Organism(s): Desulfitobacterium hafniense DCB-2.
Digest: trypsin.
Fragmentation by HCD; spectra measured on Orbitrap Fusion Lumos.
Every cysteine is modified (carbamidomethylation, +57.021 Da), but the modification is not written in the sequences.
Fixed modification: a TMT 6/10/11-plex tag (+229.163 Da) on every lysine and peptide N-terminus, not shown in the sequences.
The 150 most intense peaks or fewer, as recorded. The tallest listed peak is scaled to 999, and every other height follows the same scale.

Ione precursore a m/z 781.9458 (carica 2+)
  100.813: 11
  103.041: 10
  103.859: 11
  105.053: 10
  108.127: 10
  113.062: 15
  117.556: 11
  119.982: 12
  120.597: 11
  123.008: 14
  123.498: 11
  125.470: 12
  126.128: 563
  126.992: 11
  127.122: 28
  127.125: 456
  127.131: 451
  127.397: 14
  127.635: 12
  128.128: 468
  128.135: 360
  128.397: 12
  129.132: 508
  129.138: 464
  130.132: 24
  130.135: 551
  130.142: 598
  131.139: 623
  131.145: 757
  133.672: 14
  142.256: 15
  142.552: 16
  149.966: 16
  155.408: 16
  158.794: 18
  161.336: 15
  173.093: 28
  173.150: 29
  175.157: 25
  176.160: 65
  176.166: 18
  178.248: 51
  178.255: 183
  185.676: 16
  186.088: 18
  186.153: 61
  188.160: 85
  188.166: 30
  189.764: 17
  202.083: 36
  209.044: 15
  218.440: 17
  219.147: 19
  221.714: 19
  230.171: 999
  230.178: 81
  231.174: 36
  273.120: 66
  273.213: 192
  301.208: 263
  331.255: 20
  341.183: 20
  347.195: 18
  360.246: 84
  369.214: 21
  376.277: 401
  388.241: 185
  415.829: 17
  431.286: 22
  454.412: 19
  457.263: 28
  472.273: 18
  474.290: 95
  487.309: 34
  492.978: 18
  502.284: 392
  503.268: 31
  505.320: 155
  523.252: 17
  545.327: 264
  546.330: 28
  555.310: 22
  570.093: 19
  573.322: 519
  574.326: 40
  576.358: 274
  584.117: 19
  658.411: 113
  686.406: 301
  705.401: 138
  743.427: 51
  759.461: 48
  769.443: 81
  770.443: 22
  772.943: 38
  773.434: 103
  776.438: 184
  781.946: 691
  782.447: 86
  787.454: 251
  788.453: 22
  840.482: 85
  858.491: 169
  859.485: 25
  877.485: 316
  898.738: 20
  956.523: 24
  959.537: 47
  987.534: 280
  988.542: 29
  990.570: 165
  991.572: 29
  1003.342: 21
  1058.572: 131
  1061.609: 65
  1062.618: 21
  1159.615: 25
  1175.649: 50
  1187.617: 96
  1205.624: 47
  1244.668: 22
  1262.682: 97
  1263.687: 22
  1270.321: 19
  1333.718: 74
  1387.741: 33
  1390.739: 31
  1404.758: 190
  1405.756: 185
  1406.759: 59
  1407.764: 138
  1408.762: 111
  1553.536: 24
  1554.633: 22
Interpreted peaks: 126.128 reporter, 127.122 reporter, 127.125 reporter, 127.131 reporter, 128.128 reporter, 128.135 reporter, 129.132 reporter, 129.138 reporter, 130.132 reporter, 130.135 reporter, 130.142 reporter, 131.139 reporter, 131.145 reporter, 173.093 int TA, 186.088 int NA, 202.083 int SN, 230.171 tag ion, 231.174 tag ion 13C, 273.120 int SNA, 273.213 a1, 301.208 b1, 360.246 a2, 376.277 y1, 388.241 b2, 474.290 a3, 487.309 y2-H2O, 502.284 b3, 505.320 y2, 545.327 a4, 546.330 a4 13C, 555.310 b4-H2O, 573.322 b4, 574.326 b4 13C, 576.358 y3, 658.411 a5, 686.406 b5, 705.401 y4, 759.461 a6, 769.443 b6-H2O, 770.443 b6-H2O 13C, 772.943 precursor-H2O++, 773.434 precursor-NH3++, 776.438 y5, 781.946 precursor++, 782.447 precursor++ 13C, 787.454 b6, 788.453 b6 13C, 840.482 b7-H2O, 858.491 b7, 877.485 y6, 959.537 a8, 987.534 b8, 988.542 b8 13C, 990.570 y7, 991.572 y7 13C, 1058.572 b9, 1061.609 y8, 1062.618 y8 13C, 1159.615 a10, 1175.649 y9, 1187.617 b10, 1244.668 y10-H2O, 1262.682 y10, 1263.687 y10 13C
Best match: ASNALTAEAEK
How sure: 0.99
Formula: C61[13C]8H117N15[15N]2O23 | Share of listed intensity explained: 85% | Source protein: Methyl-accepting chemotaxis sensory transducer (Dhaf_4543, B8FWP6) | Residues: 32-42 | Precursor neutral mass: 1561.877 Da